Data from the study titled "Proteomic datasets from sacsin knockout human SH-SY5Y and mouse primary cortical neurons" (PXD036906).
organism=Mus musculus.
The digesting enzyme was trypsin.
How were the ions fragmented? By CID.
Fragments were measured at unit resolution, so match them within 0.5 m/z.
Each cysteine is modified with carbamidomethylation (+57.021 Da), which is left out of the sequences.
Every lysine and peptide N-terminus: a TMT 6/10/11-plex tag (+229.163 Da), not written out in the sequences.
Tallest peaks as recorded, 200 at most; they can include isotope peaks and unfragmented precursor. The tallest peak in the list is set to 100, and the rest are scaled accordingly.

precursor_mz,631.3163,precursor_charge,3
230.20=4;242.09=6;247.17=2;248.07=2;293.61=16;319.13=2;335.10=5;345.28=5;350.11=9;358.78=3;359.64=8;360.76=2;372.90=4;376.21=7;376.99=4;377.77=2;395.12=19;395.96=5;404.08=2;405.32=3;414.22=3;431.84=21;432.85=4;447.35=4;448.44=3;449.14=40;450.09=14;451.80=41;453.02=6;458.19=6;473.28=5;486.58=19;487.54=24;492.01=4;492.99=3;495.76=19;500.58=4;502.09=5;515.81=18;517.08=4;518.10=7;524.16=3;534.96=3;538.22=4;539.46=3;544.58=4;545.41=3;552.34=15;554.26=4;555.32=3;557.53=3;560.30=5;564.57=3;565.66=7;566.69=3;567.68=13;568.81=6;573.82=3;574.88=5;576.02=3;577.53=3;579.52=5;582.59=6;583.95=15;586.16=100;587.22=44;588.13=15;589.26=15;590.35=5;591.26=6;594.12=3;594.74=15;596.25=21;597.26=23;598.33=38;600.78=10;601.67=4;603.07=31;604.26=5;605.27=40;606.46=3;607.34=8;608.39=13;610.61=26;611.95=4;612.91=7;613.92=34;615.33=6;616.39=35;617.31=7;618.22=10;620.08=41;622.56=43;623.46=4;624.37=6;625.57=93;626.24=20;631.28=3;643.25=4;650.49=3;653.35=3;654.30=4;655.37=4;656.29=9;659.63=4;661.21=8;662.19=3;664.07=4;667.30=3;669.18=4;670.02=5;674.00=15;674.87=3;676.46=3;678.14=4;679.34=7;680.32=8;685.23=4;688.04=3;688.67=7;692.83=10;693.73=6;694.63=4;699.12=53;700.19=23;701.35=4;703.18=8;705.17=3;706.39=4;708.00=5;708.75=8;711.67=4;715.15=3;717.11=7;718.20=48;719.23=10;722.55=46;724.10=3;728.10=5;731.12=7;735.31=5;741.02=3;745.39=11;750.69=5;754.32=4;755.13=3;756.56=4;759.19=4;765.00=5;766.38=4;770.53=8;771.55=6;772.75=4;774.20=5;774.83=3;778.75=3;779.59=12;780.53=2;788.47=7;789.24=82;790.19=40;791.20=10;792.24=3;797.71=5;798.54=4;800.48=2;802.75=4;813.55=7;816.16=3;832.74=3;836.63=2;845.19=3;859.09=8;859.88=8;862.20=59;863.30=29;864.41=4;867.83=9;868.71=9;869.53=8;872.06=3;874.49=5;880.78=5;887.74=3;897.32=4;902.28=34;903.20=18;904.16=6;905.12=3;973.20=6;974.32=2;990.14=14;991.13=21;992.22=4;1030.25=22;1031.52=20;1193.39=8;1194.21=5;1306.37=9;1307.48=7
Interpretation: DIMEALQYLHNCR
P(correct): 99%
Elemental formula: C78[13C]4H131N22[15N]O24S2
Precursor mass error: -0.7 ppm
Explained intensity: 43%
Backbone bonds with an ion: 8 of 12
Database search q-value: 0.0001
Organism: Mus musculus
Measured neutral mass: 1890.927 Da
Peak annotations: y4 2+ (293.61); y5 2+ (350.11); y6 2+ (431.84); y3 (449.14); y3 13C (450.09); b6 2+ (451.80); b2 (458.19); y7 2+ (495.76); b7 2+ (515.81); y8 2+ (552.34); y4 (586.16); y4 13C (587.22); b8 2+ (597.26); prec-H2O 3+ (625.57); y5 (699.12); b4 or y11 2+ (718.20); b10 2+ (722.55); b11 2+ (779.59); b5 (789.24); b5 13C (790.19); y6 (862.20); y6 13C (863.30); b6 (902.28); b6 13C (903.20); y7 (990.14); b7 (1030.25); b8 (1193.39); b8 13C (1194.21); b9 (1306.37); b9 13C (1307.48)